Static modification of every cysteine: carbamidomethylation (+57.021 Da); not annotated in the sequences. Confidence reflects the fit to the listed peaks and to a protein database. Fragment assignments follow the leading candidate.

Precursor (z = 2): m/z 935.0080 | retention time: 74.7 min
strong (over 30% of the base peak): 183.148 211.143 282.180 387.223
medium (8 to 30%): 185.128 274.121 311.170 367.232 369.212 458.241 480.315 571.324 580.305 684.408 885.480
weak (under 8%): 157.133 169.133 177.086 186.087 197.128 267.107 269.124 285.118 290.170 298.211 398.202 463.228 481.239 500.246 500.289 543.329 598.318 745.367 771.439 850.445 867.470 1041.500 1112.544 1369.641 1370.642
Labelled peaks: 177.086 (y2), 290.170 (y3), 387.223 (y4), 185.128 (b2), 298.211 (b3), 458.241 (b4), 571.324 (b5), 684.408 (b6), 771.439 (b7), 885.480 (b8), 369.212 (y4-H2O), 867.470 (b8-H2O), 157.133 (a2), 543.329 (a5), 282.180 (int(PIA)), 311.170 (int(NPV)), 398.202 (int(SNPV)), 500.289 (int(IICI)), 598.318 (int(PVNSTV))
Proposed peptides: {"AIICIISNPVNSTVPIAS": "near certain, 99%"}
Explained intensity: 49% | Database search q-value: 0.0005 | Protein match: Malate dehydrogenase (LOC116287870, A0A6P8H4G2) | Location: 140-157 | Termini: one end was not made by the enzyme | Residues the ladder does not order: A1-I2, P9-V14, A17-S18

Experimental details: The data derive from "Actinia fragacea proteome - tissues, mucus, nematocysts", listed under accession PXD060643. The sample material stems from Actinia fragacea. Recorded for this sample: extract: SDT buffer protein extract, trypsin digest. Enzymatic digestion was performed using trypsin. Spectrometer: Q Exactive HF.